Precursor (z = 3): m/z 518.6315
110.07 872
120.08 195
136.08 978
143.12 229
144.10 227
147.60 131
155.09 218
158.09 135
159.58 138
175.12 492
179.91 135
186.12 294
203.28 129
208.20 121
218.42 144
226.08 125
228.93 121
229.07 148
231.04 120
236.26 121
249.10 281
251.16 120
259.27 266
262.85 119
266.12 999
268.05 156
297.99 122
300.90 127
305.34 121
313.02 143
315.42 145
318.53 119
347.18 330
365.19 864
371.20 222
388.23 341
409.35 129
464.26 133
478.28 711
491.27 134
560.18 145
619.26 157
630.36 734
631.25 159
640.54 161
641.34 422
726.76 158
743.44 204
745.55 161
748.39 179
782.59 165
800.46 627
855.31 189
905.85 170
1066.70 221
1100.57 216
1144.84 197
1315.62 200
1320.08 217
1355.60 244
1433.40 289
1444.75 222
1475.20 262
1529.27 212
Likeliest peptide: HQVLYLGLLENVR
Est. probability: 99%
Calculated mass: 1552.8726 Da
Precursor error: +0.1 ppm
Explained intensity: 50%
Cleavages seen: 9 of 12
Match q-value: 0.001
Source protein: Myosin I (MGAL_10B026150, A0A8B6BZN5)
Location: 1325-1337
Order not shown by the fragments: H1-Q2, L9-E10, N11-V12
Peak annotations:
175.12  y1
388.23  y3
630.36  y5
743.44  y6
800.46  y7
266.12  b2
365.19  b3
478.28  b4
641.34  b5
158.09  y1-NH3
371.20  y3-NH3
249.10  b2-NH3
347.18  b3-H2O
110.07  immonium H
136.08  immonium Y

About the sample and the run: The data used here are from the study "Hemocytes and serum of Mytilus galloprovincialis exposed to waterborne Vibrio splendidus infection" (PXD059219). This one is from Mytilus galloprovincialis. Mediterranean mussels were challenged with waterborne Vibrio splendidus for 24 hours and hemolymph proteomes were compared with unchallenged controls. Hemocytes and serum were analysed separately, each as a TMT 10-plex of 5 control and 5 infected pools, fractionated into 8 high-pH fractions. Sample conditions: run type: fraction series; material: hemocytes; tmt mix: 5 control and 5 Vibrio splendidus infected pools; fraction: high pH fraction 5. The proteins underwent trypsin digestion. Measurements were performed with LTQ Orbitrap Elite as the instrument.